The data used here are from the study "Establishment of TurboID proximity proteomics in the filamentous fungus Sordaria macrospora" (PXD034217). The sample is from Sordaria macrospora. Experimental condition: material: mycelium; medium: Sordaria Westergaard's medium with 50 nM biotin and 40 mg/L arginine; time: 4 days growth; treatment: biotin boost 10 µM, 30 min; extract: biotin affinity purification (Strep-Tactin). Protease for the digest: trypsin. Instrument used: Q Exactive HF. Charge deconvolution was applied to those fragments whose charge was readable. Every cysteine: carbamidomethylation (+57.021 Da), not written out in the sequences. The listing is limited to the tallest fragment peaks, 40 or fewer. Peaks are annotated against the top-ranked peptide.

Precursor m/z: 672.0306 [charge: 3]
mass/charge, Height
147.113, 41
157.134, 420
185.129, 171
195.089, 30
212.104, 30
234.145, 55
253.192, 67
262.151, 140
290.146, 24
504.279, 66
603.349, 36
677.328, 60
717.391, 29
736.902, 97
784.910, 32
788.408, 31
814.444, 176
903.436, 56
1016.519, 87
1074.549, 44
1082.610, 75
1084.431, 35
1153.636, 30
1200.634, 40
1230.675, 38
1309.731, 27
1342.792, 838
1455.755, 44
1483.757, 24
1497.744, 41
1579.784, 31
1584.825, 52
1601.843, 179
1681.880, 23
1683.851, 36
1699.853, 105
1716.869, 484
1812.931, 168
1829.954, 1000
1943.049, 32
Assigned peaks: 1829.954 = y16 | 1716.869 = y15 | 157.134 = a2 | 1601.843 = y14 | 814.444 = y8 | 185.129 = b2 | 1812.931 = y16-NH3 | 1699.853 = y15-NH3 | 736.902 = y13 2+ | 504.279 = y5 | 234.145 = y2 | 1584.825 = y14-NH3 | 147.113 = y1 | 1200.634 = b10 | 603.349 = y6 | 1943.049 = y17 | 212.104 = PN internal | 1153.636 = y11 | 717.391 = y7 | 1309.731 = y12 | 1681.880 = b15
Plausible peptides: {"AILDEYRPNKPNVGNVSK": "99%"}
PTMs: none
Molecular formula: C88H144N26O28
Calculated monoisotopic mass: 2013.0643 Da
Mass error: +2.8 ppm
Cleavages seen: 14 of 17
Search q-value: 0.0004
Source protein: Biotin carboxylase (SMACR_09567, A0A8S8ZG96)
Residues: 978-995
Organism: Sordaria macrospora
Peptide ends: one end was not made by the enzyme